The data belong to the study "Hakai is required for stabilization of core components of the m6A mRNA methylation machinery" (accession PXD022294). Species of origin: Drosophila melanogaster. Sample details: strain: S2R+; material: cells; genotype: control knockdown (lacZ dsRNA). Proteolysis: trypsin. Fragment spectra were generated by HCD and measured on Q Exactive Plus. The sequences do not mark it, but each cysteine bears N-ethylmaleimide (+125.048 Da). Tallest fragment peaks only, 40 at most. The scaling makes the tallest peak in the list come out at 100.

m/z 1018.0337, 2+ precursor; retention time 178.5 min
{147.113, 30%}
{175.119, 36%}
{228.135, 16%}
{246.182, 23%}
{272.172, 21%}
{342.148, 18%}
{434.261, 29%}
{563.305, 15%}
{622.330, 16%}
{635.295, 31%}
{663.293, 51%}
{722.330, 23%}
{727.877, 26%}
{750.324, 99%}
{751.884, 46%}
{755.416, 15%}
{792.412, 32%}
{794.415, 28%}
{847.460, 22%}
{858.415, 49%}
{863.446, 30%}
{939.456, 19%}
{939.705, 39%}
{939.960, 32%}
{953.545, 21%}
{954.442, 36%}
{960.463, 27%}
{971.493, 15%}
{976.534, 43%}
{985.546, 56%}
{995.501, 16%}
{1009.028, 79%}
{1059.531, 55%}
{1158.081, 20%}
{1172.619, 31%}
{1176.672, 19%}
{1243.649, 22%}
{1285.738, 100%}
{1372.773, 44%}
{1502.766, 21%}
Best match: CLPSHSPLVIAGTAESTVK
Match confidence: 0.99
Intensity explained: 64%; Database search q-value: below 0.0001; Protein's organism: Drosophila melanogaster; Measured neutral mass: 2034.053 Da; Order taken from the database: C1-L2, P3-S4, P7-L8, G12-A14, S16-T17
Ion assignments:
- 147.113: y1+
- 246.182: y2+
- 434.261: y4+
- 563.305: y5+
- 792.412: y8+
- 863.446: y9+
- 976.534: y10+
- 1285.738: y13+
- 1372.773: y14+
- 755.416: y15++
- 847.460: y17++
- 342.148: b2+
- 663.293: b5+
- 750.324: b6+
- 960.463: b8+
- 1059.531: b9+
- 1172.619: b10+
- 1243.649: b11+
- 622.330: b11++
- 727.877: b14-H2O++
- 635.295: a5+
- 722.330: a6+
- 1009.028: p-H2O++